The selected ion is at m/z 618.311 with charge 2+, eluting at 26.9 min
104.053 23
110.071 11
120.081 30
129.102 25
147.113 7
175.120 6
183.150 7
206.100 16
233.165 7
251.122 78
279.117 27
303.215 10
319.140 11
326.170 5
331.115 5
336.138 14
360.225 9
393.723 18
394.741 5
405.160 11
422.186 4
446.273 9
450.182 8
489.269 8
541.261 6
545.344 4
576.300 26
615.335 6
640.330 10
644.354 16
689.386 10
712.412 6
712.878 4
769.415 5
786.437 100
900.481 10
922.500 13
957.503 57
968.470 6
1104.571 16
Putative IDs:
1. MFGNPLSENVK	near certain, 99%
Modifications: none
Elemental formula: C54H86N14O17S
Intensity explained: 77%
Backbone bonds with an ion: 9 of 10
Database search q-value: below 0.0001
From protein: DNA-directed RNA polymerase subunit Rpo7 (rpo7, Q6M032)
Residues: 17-27
Assignments: 147.113 is y1, 360.225 is y3, 489.269 is y4, 576.300 is y5, 689.386 is y6, 786.437 is y7, 393.723 is y7^2, 900.481 is y8, 957.503 is y9, 1104.571 is y10, 279.117 is b2, 336.138 is b3, 450.182 is b4, 129.102 is y1-H2O, 769.415 is y7-NH3, 251.122 is a2, 422.186 is a4, 319.140 is FGN internal, 541.261 is PLSEN internal, 640.330 is PLSENV internal, 104.053 is imm. M, 120.081 is imm. F

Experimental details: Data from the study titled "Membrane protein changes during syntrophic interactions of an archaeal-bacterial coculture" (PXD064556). Species listed for the study: Nitratidesulfovibrio vulgaris str. Hildenborough and Methanococcus maripaludis S2. The study examines how membrane proteins change when the methanogenic archaeon Methanococcus maripaludis grows in syntrophic coculture with the bacterium Desulfovibrio vulgaris. Monocultures of each partner and cocultures were grown anaerobically in CCMA medium to stationary phase, in 5 biological replicates each, and analysed by label-free proteomics. Sample details: treatment: monoculture; material: whole cells; medium: CCMA medium, anaerobic, 37 °C; time: stationary phase. Protease used: trypsin. Spectra from Orbitrap Exploris 480, fragmentation method HCD.